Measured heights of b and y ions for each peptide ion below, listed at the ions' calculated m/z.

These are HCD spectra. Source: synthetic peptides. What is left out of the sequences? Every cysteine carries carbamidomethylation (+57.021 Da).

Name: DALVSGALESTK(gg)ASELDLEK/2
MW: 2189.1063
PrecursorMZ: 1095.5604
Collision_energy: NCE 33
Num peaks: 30
147.113 7 y1
187.071 35 b2
276.155 8 y2
300.155 100 b3
389.239 12 y3
399.224 19 b4
486.256 8 b5
504.266 16 y4
543.277 8 b6
614.314 23 b7
617.350 16 y5
667.844 2 y11^2+
727.398 8 b8
746.393 11 y6
824.425 2 y14^2+
833.425 35 y7
852.936 2 y15^2+
856.441 5 b9
896.452 7 y16^2+
904.462 36 y8
945.986 4 y17^2+
1146.600 17 y9
1247.648 17 y10
1334.680 42 y11
1463.722 25 y12
1576.806 17 y13
1647.844 5 y14
1704.865 11 y15
1791.897 20 y16
1890.965 3 y17

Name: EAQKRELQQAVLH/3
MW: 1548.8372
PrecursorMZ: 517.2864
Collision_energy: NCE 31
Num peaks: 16
156.077 100 y1
201.087 4 b2
269.161 20 y2
368.229 4 y3
439.266 10 y4
492.267 4 b8^2+
547.309 12 y9^2+
556.296 4 b9^2+
567.325 8 y5
591.815 14 b10^2+
611.357 16 y10^2+
641.349 18 b11^2+
675.386 18 y11^2+
695.383 4 y6
697.891 12 b12^2+
710.905 4 y12^2+

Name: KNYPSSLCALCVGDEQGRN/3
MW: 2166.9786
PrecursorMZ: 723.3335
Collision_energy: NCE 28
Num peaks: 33
133.061 13 y1
136.074 8 imm(Y)
243.145 2 b2
289.162 2 y2
346.183 14 y3
395.708 1 b7^2+
406.208 12 b3
437.704 6 y8^2+
474.242 13 y4
475.724 5 b8^2+
511.242 11 b9^2+
517.720 7 y9^2+
567.784 7 b10^2+
574.262 3 y10^2+
590.293 3 b5
603.284 17 y5
647.800 6 b11^2+
677.325 7 b6
689.796 1 y12^2+
697.334 3 b12^2+
718.311 20 y6
775.333 100 y7
790.409 11 b7
874.401 41 y8
881.896 2 y16^2+
950.440 9 b8
1018.470 3 b18^2+
1021.477 23 b9
1034.432 34 y9
1134.561 15 b10
1147.516 6 y10
1218.553 3 y11
1294.592 4 b11

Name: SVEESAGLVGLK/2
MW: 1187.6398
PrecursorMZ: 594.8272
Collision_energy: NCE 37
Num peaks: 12
147.113 33 y1
187.108 100 b2
260.197 11 y2
316.150 15 b3
317.218 96 y3
416.287 70 y4
529.371 15 y5
586.392 74 y6
657.429 37 y7
744.461 70 y8
873.504 33 y9
1002.547 52 y10

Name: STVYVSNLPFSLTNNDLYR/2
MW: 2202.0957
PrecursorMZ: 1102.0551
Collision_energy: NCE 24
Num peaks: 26
175.119 3 y1
288.155 7 b3
338.182 4 y2
451.219 13 b4
451.266 2 y3
550.287 10 b5
566.293 3 y4
637.319 2 b6
670.336 2 y11^2+
680.336 2 y5
751.362 3 b7
794.379 4 y6
827.415 1 y14^2+
864.446 29 b8
876.949 2 y15^2+
895.427 12 y7
958.481 3 y16^2+
1008.511 6 y8
1095.543 8 y9
1242.611 2 y10
1339.664 100 y11
1452.748 9 y12
1566.791 7 y13
1637.817 2 b15
1653.823 18 y14
1752.891 4 y15